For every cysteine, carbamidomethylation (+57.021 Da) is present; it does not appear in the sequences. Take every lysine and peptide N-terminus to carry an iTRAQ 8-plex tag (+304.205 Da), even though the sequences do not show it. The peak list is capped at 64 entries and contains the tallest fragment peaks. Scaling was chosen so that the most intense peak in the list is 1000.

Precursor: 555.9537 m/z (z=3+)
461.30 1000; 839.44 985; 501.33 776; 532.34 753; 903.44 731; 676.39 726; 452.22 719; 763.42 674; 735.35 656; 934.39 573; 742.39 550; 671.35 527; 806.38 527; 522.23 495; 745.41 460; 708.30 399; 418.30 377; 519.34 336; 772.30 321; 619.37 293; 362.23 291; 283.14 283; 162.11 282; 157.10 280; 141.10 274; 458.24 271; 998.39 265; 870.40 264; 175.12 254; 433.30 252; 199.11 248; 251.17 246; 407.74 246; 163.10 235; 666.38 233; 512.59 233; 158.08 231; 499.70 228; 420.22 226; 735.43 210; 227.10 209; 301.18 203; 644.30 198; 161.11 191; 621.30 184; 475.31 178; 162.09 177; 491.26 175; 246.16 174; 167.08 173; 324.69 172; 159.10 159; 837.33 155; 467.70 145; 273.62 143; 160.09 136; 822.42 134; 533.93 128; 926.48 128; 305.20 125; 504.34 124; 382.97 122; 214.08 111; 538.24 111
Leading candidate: GVASGSPANVM[+15.9949]EAR, 0.99
Modified residues: oxidation on M11 | Chemical formula: C61[13C]7H116N21[15N]O24S | Calculated mass: 1664.8459 Da | Precursor mass error: -4.0 ppm | Bond coverage: 12 of 13 | Residues whose order the peaks leave open: M11-E12
Fragment annotation:
461.30 1000 b2; 839.44 985 y8-CH4SO; 501.33 776 ?; 532.34 753 b3; 903.44 731 y8; 676.39 726 b5; 452.22 719 y8++; 763.42 674 b6; 735.35 656 y6; 934.39 573 ?; 742.39 550 y7-CH4SO; 671.35 527 y6-CH4SO; 806.38 527 y7; 522.23 495 y4; 745.41 460 b6-H2O; 708.30 399 ?; 418.30 377 ?; 519.34 336 ?; 772.30 321 ?; 619.37 293 b4; 362.23 291 b1; 283.14 283 int(PAN); 162.11 282 ?; 157.10 280 ?; 141.10 274 ?; 458.24 271 y4-CH4SO; 998.39 265 ?; 870.40 264 ?; 175.12 254 y1; 433.30 252 a2; 199.11 248 ?; 251.17 246 ?; 407.74 246 ?; 163.10 235 ?; 666.38 233 ?; 512.59 233 ?; 158.08 231 ?; 499.70 228 ?; 420.22 226 y8-CH4SO++; 735.43 210 a6; 227.10 209 ?; 301.18 203 ?; 644.30 198 y13-NH3++; 161.11 191 ?; 621.30 184 y5; 475.31 178 ?; 162.09 177 ?; 491.26 175 ?; 246.16 174 y2; 167.08 173 ?; 324.69 172 ?; 159.10 159 ?; 837.33 155 ?; 467.70 145 ?; 273.62 143 ?; 160.09 136 ?; 822.42 134 ?; 533.93 128 ?; 926.48 128 y9-CH4SO; 305.20 125 ?; 504.34 124 a3; 382.97 122 ?; 214.08 111 ?; 538.24 111 ?

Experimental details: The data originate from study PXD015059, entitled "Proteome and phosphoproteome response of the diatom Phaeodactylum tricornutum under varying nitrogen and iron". Sample source (organism): Phaeodactylum tricornutum. Sample conditions: material: cells; fraction: fraction 4. Recorded on LTQ Orbitrap Velos.